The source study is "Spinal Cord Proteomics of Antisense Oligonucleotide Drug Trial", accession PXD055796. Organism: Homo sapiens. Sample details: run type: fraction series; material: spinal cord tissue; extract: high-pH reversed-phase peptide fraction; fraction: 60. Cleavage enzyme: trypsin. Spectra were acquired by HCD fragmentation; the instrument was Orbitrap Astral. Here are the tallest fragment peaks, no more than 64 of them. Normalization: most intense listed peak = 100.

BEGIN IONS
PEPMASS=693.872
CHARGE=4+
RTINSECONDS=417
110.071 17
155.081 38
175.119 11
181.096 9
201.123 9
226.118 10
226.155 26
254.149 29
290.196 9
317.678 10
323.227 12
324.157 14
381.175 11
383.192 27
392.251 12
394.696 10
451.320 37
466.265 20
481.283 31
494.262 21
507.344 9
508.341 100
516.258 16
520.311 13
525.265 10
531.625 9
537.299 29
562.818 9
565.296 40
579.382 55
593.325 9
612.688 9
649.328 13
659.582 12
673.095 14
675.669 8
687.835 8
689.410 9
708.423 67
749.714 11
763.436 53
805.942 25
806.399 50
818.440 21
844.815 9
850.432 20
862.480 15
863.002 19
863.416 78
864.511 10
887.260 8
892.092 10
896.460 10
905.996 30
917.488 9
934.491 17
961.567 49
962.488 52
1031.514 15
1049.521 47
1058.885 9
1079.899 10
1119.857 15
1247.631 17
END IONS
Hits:
1. (tmtpro)-SQGGGDGVSPTPPEGLAPGVEAGK(tmtpro), 99%
Formula: C107[13C]14H196N28[15N]4O41
Calculated mass: 2771.4587 Da
Intensity explained: 67%
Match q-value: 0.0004
From protein: Active breakpoint cluster region-related protein (ABR, Q12979)
Location: 64-87
Fragment ions:
155.08  internal-PG
226.12  internal-APG
254.15  internal-PGV
290.20  y3^2
324.16  internal-PPE
381.18  internal-PPEG
383.19  internal-SPTP
392.25  b1
451.32  y1
481.28  y7^2
494.26  internal-PPEGL
508.34  y2
520.31  b2
565.30  internal-PPEGLA
579.38  y3
708.42  y4
763.44  y13^2
806.40  b6
862.48  y15^2
863.42  b7
864.51  y6
906.00  y16^2
934.49  a8
961.57  y7
962.49  b8
1031.51  b9-H2O
1049.52  b9
1247.63  b11